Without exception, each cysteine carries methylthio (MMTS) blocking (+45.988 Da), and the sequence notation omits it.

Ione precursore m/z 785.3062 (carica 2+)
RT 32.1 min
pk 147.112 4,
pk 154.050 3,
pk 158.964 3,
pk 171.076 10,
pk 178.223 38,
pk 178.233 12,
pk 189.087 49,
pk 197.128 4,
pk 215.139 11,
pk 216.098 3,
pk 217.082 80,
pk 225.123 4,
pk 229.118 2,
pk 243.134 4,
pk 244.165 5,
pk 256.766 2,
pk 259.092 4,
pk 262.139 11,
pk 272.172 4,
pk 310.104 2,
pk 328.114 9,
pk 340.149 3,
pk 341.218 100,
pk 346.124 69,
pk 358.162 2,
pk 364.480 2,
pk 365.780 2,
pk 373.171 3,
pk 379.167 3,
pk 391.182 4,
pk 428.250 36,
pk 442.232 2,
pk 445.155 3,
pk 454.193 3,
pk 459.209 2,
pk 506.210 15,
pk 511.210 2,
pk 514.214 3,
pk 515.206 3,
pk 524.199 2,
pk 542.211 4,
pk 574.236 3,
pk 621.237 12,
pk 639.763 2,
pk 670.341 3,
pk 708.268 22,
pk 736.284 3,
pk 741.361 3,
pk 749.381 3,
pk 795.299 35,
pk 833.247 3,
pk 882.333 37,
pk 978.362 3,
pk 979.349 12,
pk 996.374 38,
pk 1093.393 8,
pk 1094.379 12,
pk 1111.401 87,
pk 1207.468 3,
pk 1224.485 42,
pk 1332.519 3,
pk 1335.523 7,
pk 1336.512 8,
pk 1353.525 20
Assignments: 1111.401 = y_10, 217.082 = b_2, 346.124 = b_3, 189.087 = a_2, 1224.485 = y_11, 996.374 = y_9, 882.333 = y_8, 795.299 = y_7, 708.268 = y_6, 1353.525 = y_12, 506.210 = y_4, 979.349 = y_9-NH3, 621.237 = y_5, 1094.379 = y_10-NH3, 262.139 = y_2, 215.139 = internal EL-CO, 328.114 = b_3-H2O, 1336.512 = y_12-NH3, 1093.393 = y_10-H2O, 1335.523 = y_12-H2O, 391.182 = y_3, 259.092 = internal EE, 225.123 = internal EL-H2O, 243.134 = internal EL, 147.112 = y_1, 574.236 = b_5, 978.362 = y_9-H2O, 1207.468 = y_11-NH3, 373.171 = y_3-H2O, 340.149 = internal ELD-H2O, 358.162 = internal ELD, 229.118 = internal LD, 459.209 = b_4
Peptide matches:
#1 SEELDNSSSDDEDK | 0.99
Mods: none
Chemical formula: C59H92N16O34
Calculated mass: 1568.5962 Da
Error: +1.1 ppm
Matched intensity: 70%
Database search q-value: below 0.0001
From protein: Probable helicase senataxin (Setx, A2AKX3)
Taxon: Mus musculus

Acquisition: The sample was prepared from Mus musculus. Conditions of this sample: strain: TSGFP trophoblast stem cell line; material: trophoblast stem cells; genotype: Tbl1x-3xFlag overexpression; treatment: PD0325901; dose: 3 µM; extract: anti-FLAG co-immunoprecipitation of nuclear extract, on-bead digest; method: Orbitrap Fusion Lumos. Protease for the digest: trypsin. The peptide ions were fragmented by HCD.